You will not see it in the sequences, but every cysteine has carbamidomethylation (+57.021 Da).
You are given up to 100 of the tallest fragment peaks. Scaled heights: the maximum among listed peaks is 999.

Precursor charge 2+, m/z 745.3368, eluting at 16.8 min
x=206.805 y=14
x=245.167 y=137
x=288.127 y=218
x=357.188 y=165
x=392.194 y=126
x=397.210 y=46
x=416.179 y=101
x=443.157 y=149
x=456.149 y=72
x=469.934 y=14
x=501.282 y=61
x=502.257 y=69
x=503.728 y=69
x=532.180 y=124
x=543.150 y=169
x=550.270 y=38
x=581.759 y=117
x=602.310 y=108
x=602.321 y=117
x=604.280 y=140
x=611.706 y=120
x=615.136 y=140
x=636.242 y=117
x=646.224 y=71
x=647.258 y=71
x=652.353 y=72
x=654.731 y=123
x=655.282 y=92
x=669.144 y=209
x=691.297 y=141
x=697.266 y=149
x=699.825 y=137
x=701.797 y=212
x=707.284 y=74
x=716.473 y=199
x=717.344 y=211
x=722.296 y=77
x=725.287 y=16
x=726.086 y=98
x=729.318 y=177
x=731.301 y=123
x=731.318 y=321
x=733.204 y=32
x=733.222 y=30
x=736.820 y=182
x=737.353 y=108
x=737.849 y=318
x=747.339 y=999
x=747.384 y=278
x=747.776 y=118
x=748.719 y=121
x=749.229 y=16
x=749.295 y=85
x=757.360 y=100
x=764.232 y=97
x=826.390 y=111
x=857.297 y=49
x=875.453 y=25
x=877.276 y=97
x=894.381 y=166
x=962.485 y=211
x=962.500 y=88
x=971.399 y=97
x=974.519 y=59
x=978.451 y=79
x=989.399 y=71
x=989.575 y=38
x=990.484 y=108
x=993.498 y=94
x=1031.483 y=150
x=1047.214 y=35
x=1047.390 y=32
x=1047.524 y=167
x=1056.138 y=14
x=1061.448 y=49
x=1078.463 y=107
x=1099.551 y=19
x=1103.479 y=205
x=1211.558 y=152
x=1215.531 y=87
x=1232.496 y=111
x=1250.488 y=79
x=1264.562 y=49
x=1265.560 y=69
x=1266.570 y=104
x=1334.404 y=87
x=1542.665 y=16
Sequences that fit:
1. PQGCGPYQTPQTR | 0.85
Modified residues: only the fixed ones; Elemental formula: C62H96N20O21S; Calculated monoisotopic mass: 1488.6780 Da; Precursor error: -12.7 ppm; Explained intensity: 13%; Measured neutral mass: 1488.659 Da; Order taken from the database: P1-Q2, P6-Q8, P10-R13
Peak annotations: y6-NH3 2+ at 357.188; y4 at 501.282; y5 at 602.321; y10 2+ at 604.280; parent-NH3 2+ at 736.820; y7-H2O at 875.453; b9-H2O at 971.399; b9 at 989.399; y8 at 990.484; y9 at 1047.524; y11 at 1264.562; y11 isotope at 1265.560; y11 2nd isotope at 1266.570

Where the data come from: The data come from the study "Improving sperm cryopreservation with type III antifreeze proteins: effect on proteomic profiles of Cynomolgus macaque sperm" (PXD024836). Sample conditions: organism: Macaca fascicularis; material: sperm. Cleaved with trypsin. Instrument | timsTOF Pro.